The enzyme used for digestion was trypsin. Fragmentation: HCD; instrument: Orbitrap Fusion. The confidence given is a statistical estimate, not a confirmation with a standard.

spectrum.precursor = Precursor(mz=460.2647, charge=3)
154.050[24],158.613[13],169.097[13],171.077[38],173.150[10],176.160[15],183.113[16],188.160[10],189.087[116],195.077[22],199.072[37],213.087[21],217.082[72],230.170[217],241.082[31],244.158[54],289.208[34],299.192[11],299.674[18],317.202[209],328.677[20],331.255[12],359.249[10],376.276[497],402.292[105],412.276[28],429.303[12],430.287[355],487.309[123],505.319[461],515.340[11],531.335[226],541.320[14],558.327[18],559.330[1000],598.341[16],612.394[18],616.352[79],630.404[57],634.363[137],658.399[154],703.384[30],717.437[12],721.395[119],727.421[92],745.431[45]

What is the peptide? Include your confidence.
* [TMT6plex]-SLEVSEEK[TMT6plex], 0.99

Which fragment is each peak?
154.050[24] [none],158.613[13] [none],169.097[13] [none],171.077[38] [none],173.150[10] [none],176.160[15] [none],183.113[16] [none],188.160[10] [none],189.087[116] [internal SE-CO],195.077[22] [none],199.072[37] [internal SE-H2O],213.087[21] [none],217.082[72] [internal SE],230.170[217] [tag ion],241.082[31] [none],244.158[54] [y2-H2O²⁺],289.208[34] [a1],299.192[11] [none],299.674[18] [none],317.202[209] [b1],328.677[20] [none],331.255[12] [none],359.249[10] [y1-NH3],376.276[497] [y1],402.292[105] [a2],412.276[28] [b2-H2O],429.303[12] [none],430.287[355] [b2],487.309[123] [y2-H2O],505.319[461] [y2],515.340[11] [none],531.335[226] [a3],541.320[14] [b3-H2O],558.327[18] [none],559.330[1000] [b3],598.341[16] [none],612.394[18] [none],616.352[79] [y3-H2O],630.404[57] [a4],634.363[137] [y3],658.399[154] [b4],703.384[30] [y4-H2O],717.437[12] [a5],721.395[119] [y4],727.421[92] [b5-H2O],745.431[45] [b5]